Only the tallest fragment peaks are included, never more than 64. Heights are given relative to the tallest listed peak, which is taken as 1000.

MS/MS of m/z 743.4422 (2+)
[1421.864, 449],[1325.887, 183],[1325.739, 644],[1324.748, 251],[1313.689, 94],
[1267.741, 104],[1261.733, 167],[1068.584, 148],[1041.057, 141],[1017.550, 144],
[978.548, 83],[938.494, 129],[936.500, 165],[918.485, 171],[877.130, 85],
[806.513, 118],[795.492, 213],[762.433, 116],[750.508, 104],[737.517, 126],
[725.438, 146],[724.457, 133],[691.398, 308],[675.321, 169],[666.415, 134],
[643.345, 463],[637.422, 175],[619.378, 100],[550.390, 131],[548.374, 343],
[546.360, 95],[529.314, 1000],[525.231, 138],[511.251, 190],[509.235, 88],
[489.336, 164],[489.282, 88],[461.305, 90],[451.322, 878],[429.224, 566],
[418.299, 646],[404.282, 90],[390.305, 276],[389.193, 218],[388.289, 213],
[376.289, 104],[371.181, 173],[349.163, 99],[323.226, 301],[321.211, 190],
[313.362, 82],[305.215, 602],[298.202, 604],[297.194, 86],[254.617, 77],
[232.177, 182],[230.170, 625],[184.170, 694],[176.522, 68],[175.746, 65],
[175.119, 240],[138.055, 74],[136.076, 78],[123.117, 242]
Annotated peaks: 451.32: y1; 550.39: y2; 637.42: y3; 724.46: y4; 795.49: y5; 1068.58: y8; 418.30: b1; 489.34: b2; 691.40: b4; 762.43: b5; 936.50: b7; 918.49: b7-H2O; 1017.55: b8-H2O; 390.31: a1; 548.37: a3; 305.22: cleaved tag
Ranked matches: {"(tmtpro)-LASDASSVK(tmtpro)": "99%"}
Calculated mass: 1484.8696 Da; Mass error: +0.2 ppm; Explained intensity: 31%; Protein: ATP-dependent translocase ABCB1 (Abcb1b, P06795); Residues: 816-824

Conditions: The sample was sourced from Mus musculus. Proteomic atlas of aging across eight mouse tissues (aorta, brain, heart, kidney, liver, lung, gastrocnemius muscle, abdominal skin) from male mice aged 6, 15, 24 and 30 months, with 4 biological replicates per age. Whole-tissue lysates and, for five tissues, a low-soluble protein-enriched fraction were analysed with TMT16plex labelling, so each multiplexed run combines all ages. Recorded for this sample: strain: C57BL/6J; genotype: wild type; mixed in run: ages 6, 15, 24 and 30 months. The digesting enzyme was trypsin. MS instrument: Orbitrap Fusion Lumos.